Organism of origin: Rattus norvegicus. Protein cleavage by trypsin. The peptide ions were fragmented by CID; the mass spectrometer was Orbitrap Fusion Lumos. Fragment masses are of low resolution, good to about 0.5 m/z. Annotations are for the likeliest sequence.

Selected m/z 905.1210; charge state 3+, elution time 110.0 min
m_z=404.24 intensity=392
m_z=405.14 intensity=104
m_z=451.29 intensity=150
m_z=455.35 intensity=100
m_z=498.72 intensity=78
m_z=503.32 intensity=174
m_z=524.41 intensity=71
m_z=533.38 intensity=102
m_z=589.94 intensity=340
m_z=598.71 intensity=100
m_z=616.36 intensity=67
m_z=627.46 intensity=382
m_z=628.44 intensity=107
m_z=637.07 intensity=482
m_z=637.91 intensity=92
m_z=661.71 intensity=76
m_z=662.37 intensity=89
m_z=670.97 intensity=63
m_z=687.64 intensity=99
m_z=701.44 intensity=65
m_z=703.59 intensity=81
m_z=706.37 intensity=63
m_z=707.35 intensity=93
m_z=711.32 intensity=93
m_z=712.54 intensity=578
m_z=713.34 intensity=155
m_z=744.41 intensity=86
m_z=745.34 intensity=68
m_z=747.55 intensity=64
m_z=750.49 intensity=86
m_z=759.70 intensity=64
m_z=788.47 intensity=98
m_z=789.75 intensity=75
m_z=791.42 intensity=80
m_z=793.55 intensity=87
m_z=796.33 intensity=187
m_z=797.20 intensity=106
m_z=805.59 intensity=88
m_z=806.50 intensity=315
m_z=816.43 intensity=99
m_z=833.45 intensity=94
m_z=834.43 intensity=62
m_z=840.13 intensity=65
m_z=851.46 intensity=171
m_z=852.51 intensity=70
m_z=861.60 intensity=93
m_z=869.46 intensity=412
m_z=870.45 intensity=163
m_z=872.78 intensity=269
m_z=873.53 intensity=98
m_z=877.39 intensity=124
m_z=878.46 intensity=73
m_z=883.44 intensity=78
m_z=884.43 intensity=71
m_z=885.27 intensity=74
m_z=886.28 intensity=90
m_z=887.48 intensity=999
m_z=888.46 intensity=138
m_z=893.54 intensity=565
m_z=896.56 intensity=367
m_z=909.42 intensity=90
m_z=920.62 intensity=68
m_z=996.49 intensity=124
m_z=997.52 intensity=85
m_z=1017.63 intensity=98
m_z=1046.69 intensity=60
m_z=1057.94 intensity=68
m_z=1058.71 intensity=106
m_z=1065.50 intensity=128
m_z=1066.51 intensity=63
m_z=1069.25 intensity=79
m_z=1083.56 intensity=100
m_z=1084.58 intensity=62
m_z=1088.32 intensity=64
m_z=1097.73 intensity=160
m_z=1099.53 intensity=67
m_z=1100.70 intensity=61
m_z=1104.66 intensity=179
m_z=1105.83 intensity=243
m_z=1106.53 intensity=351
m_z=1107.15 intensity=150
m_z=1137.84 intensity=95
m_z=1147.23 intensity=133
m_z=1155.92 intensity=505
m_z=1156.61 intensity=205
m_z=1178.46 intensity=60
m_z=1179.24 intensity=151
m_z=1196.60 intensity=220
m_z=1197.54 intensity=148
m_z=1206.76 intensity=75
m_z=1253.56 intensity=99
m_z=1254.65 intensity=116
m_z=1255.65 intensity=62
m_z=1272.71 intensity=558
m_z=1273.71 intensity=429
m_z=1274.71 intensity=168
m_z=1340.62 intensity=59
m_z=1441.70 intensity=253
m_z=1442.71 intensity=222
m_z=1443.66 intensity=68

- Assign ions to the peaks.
  404.24 y3 +TQR, 503.32 y4 +V, 616.36 y5 +L, 744.41 y6 +Q, 1017.63 y8 +LC[+57.0215], 1104.66 y9 +S, 1272.71 y11 +PA, 637.07 y11²⁺, 687.64 y12²⁺ +T, 759.70 y14²⁺ +GS, 796.33 b4, 909.42 b5 +L, 996.49 b6 +S, 1083.56 b7 +S, 1196.60 b8 +L, 1253.56 b9 +G, 627.46 b9²⁺, 1340.62 b10 +S, 1441.70 b11 +T, 805.59 b13²⁺ +PA, 1106.53 b18²⁺, 1155.92 b19²⁺ +V, 887.48 y7-NH3, 1254.65 y11-H2O, 1065.50 b7-H2O, 712.54 b11-H2O²⁺, 896.56 b15-H2O²⁺, 405.14 y3 iso1, 797.20 b4 iso1, 888.46 y7-NH3 iso1, 997.52 b6 iso1, 1066.51 b7-H2O iso1, 1084.58 b7 iso1, 1197.54 b8 iso1, 1273.71 y11 iso1, 1442.71 b11 iso1

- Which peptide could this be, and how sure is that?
  #1 [+304.2071]-SC[+57.0215]EDLSSLGSTPASLC[+57.0215]QLVTQR (almost certain, 99%)

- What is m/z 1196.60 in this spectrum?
  m/z 1196.60 is b8: the first 8 residues (SCEDLSSL), charge 1+.

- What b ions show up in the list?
  b4, b5, b6, b7, b8, b9, b10, b11, b13, b18 and b19.